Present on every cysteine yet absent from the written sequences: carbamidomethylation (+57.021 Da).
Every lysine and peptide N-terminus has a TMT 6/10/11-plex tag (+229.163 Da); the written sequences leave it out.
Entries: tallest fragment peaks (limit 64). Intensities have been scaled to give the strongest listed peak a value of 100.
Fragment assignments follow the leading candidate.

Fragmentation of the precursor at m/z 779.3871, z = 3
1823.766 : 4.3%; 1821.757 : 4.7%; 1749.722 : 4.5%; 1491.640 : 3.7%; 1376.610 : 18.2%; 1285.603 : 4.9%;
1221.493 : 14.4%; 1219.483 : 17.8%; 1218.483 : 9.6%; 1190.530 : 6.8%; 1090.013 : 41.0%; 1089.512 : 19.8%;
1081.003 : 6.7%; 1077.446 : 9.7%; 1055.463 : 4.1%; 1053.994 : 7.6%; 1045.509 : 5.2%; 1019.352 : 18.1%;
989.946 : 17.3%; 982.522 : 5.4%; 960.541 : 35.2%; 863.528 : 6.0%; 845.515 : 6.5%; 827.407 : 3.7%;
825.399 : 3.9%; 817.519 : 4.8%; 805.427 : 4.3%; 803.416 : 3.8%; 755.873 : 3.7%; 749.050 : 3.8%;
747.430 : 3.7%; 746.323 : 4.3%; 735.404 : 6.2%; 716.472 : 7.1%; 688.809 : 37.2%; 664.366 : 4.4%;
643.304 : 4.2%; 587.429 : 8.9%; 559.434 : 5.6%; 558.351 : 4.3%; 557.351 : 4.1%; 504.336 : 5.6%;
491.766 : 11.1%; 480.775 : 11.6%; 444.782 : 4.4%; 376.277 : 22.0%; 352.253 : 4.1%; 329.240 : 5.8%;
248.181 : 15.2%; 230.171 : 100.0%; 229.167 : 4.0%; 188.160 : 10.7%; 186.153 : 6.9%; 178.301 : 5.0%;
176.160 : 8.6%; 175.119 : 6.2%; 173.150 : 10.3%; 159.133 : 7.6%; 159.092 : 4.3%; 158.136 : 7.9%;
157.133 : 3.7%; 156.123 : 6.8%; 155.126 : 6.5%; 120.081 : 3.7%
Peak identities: none
Assignment: no reliable match
Observed mass: 2335.139 Da

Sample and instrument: Species: Mus musculus. Experimental condition: material: spinal cord, Triton X-100 insoluble fraction; extract: 0.5% Triton X-100 insoluble fraction. Proteins were proteolysed with trypsin. MS/MS acquired on Orbitrap Fusion Lumos.